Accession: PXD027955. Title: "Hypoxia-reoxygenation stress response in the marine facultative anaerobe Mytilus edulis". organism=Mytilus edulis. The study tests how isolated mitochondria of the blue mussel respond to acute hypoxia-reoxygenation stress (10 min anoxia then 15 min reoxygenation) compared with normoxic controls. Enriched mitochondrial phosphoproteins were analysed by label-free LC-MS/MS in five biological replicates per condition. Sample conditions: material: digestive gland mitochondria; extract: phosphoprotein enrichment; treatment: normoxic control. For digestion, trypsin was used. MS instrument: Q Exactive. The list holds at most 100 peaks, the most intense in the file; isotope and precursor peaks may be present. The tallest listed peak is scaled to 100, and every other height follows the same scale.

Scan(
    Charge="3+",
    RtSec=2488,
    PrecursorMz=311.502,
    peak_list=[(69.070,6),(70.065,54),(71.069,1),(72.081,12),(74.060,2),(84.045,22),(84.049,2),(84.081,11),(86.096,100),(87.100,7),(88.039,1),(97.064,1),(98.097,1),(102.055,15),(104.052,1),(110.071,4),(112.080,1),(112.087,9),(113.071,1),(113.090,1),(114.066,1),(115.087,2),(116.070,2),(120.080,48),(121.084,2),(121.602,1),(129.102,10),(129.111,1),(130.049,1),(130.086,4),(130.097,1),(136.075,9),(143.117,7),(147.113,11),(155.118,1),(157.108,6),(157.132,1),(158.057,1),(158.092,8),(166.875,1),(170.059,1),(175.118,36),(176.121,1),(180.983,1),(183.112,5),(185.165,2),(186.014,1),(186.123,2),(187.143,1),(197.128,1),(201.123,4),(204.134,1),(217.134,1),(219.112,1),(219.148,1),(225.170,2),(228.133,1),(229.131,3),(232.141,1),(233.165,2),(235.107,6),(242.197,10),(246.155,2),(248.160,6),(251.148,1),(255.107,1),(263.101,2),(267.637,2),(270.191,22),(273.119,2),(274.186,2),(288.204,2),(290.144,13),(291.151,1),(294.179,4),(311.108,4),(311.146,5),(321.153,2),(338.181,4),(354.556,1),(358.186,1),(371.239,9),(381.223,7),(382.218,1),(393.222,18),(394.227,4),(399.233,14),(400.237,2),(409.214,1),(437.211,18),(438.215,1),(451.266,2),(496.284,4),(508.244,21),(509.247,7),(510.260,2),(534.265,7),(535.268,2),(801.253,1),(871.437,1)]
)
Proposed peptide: RLEPFDR - 0.99
Calculated monoisotopic mass: 931.4876 Da; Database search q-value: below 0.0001; Taxon: Mytilus edulis; Observed mass: 931.484 Da; Order not shown by the fragments: R1-L2
Ions assigned: Imm-L/I = 86.096, Imm-P = 70.065, Imm-F = 120.080, y1 = 175.118, Imm-E-H2O = 84.045, b2 = 270.191, y3 = 437.211, Imm-E = 102.055, b3 = 399.233, y2 = 290.144, a2 = 242.197, a3 = 371.239, Imm-R-NH3 = 112.087, y1-NH3 = 158.092, Imm-L/I+i = 87.100, y4 = 534.265, b3-H2O = 381.223, y1-H2O = 157.108, internal FD-CO = 235.107, b4 = 496.284, y4^2 = 267.637, Imm-F+i = 121.084, internal FD = 263.101, b3+i = 400.237, y4+i = 535.268, y2-NH3 = 273.119, y3+i = 438.215, Imm-P+i = 71.069, y3^2 = 219.112, Imm-D = 88.039, a1 = 129.111, Imm-R-NH3+i = 113.090, y1+i = 176.121